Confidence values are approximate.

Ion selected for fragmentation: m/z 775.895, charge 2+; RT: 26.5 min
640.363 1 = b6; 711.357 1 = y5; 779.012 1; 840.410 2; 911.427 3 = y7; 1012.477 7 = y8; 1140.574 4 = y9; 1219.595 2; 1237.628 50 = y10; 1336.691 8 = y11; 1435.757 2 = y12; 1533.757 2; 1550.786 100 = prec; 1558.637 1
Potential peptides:
- DVVPKTAENFRQF: 99%
Formula: C70H107N19O21; Backbone bonds with an ion: 7 of 12; Measured neutral mass: 1549.775 Da; Residues whose order the peaks leave open: A7-E8, N9-F13

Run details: Organism: Homo sapiens. The study maps the HLA class I immunopeptidome of mesothelioma to find candidate vaccine antigens such as cancer-testis antigens, endogenous retrovirus peptides and modified peptides. This deposit holds four pleural effusion cell samples, one per patient with epithelioid mesothelioma, each analysed once; there is no control group. Measurement was carried out with no protease digestion. The mass spectrometer was Bruker Daltonics timsTOF series.